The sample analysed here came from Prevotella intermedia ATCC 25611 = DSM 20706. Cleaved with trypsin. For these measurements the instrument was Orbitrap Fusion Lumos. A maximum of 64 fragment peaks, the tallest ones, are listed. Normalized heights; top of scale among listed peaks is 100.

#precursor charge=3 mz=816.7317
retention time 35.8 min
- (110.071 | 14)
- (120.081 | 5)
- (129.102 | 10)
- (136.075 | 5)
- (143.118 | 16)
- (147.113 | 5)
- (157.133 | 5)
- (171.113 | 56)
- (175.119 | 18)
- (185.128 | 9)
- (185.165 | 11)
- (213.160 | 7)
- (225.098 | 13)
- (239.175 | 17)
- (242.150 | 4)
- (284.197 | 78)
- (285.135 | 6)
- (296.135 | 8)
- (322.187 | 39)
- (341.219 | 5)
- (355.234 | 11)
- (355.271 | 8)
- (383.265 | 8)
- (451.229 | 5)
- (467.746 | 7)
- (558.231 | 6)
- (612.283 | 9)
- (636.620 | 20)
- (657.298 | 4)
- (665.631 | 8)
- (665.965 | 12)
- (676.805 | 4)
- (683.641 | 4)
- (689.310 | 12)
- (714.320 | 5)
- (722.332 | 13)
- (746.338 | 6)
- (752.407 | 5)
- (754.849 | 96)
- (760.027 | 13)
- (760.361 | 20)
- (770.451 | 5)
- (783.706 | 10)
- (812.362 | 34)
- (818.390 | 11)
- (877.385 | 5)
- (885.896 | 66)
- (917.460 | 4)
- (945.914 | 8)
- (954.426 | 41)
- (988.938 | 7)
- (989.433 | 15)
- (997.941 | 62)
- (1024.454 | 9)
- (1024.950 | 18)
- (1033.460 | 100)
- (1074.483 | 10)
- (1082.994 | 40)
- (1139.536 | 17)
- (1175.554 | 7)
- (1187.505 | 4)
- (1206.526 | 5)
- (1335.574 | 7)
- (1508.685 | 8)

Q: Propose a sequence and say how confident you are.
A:
#1 VALVASHFDGVEC[+57.0215]EVNNREFR, 99%

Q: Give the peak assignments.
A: 110.071 -> H immonium, 120.081 -> F immonium, 143.118 -> a2, 157.133 -> internal AL-28, 171.113 -> b2, 175.119 -> y1, 185.128 -> internal AL, 185.165 -> internal LV-28, 213.160 -> internal LV, 225.098 -> internal SH, 284.197 -> b3, 285.135 -> internal HF, 296.135 -> internal ASH, 322.187 -> y2, 355.234 -> internal ALVA, 355.271 -> a4, 383.265 -> b4, 451.229 -> y3, 467.746 -> y7^2, 612.283 -> y9^2, 676.805 -> y10^2, 722.332 -> y18^3, 746.338 -> y12-17^2, 754.849 -> y12^2, 760.027 -> y19^3, 760.361 -> y19^3 iso1, 783.706 -> y20^3, 812.362 -> y13^2, 818.390 -> y6-17, 877.385 -> y14-17^2, 885.896 -> y14^2, 917.460 -> y7-17, 945.914 -> y15-17^2, 954.426 -> y15^2, 988.938 -> y16-18^2, 989.433 -> y16-17^2, 997.941 -> y16^2, 1024.454 -> y17-18^2, 1024.950 -> y17-17^2, 1033.460 -> y17^2, 1074.483 -> y18-17^2, 1082.994 -> y18^2, 1139.536 -> y19^2, 1206.526 -> y9-17, 1335.574 -> y10-17, 1508.685 -> y12